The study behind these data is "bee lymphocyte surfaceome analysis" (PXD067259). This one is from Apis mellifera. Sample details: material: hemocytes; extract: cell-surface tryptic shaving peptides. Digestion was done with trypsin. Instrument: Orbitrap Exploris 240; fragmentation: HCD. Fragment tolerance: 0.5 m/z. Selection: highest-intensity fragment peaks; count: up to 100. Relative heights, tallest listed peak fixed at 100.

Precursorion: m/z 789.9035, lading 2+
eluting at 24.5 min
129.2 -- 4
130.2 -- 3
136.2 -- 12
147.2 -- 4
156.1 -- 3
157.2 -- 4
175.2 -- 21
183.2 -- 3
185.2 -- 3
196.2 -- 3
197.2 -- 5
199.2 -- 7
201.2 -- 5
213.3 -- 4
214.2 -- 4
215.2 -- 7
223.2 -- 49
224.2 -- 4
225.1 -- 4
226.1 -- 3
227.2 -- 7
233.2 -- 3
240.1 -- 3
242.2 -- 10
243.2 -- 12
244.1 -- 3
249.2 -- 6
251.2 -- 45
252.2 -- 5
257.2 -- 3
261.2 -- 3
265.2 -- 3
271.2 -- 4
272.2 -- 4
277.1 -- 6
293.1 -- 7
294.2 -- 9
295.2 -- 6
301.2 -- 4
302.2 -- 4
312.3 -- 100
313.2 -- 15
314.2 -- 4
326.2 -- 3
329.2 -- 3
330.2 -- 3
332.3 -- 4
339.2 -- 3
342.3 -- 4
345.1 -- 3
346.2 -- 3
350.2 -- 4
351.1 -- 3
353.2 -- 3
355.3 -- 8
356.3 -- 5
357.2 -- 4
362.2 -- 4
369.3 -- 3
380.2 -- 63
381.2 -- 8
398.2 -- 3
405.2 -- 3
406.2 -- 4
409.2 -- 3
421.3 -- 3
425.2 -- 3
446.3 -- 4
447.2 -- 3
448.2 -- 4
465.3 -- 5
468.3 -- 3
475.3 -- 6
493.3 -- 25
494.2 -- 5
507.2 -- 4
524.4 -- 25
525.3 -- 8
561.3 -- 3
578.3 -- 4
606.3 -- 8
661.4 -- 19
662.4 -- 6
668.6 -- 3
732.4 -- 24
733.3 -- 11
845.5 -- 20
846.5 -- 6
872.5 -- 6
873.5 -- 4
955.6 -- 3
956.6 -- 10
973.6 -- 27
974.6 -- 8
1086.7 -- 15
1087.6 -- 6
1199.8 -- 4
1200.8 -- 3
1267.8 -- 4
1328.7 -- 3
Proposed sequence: SYELIQIAHPDHR
Conf.: high, 99%
Modified residues: none
Share of listed intensity explained: 67%
Cleavages seen: 10 of 12
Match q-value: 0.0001
Precursor neutral mass: 1577.792 Da
Ion assignments: 312.3 -> y2; 380.2 -> b3; 223.2 -> a2; 251.2 -> b2; 973.6 -> y8; 524.4 -> y4; 493.3 -> b4; 732.4 -> y6; 175.2 -> y1; 845.5 -> y7; 661.4 -> y5; 1086.7 -> y9; 136.2 -> imm(Y); 733.3 -> y6 M+1; 956.6 -> y8-NH3; 294.2 -> y2-H2O; 974.6 -> y8 M+1; 381.2 -> b3 M+1; 606.3 -> b5; 525.3 -> y4 M+1; 1087.6 -> y9 M+1; 662.4 -> y5 M+1; 846.5 -> y7 M+1; 475.3 -> b4-H2O; 494.2 -> b4 M+1; 465.3 -> a4; 1267.8 -> b11; 1199.8 -> y10; 157.2 -> y1-H2O; 362.2 -> b3-H2O; 578.3 -> a5; 955.6 -> y8-H2O; 1328.7 -> y11; 1200.8 -> y10 M+1; 233.2 -> b2-H2O